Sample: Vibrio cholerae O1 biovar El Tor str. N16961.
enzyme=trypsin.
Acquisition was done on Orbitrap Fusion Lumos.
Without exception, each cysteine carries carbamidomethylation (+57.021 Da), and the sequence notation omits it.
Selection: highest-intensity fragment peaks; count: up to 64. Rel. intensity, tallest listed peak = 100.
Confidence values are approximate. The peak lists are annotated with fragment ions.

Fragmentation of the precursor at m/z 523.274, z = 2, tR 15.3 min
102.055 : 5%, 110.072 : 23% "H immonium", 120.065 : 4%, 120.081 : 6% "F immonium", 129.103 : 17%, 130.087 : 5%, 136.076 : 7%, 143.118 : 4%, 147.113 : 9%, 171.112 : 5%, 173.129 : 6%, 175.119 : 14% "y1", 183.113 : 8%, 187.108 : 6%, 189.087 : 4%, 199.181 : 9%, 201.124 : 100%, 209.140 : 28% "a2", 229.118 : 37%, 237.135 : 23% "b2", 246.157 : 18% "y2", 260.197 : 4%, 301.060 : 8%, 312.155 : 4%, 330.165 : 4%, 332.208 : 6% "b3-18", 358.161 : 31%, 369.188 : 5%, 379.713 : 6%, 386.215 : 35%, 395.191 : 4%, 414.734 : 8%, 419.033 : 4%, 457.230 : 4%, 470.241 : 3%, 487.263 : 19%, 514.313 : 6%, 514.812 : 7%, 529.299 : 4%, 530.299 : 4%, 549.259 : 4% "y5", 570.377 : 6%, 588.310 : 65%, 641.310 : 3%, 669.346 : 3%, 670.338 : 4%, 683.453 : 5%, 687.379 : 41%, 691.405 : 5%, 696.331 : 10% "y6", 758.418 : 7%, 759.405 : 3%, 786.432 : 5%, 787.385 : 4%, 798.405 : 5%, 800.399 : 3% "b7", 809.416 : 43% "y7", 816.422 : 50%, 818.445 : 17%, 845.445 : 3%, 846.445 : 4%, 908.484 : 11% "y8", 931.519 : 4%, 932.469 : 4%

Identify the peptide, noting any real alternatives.
HVLFSTDAR
Estimated confidence: good, 95%
Probably co-isolated: DIEVTTPGGR, charge 2, m/z 522.77; its peaks: 229.118 = b2, 358.161 = b3, 386.215 = y4, 457.230 = b4, 487.263 = y5, 588.310 = y6, 687.379 = y7, 816.422 = y8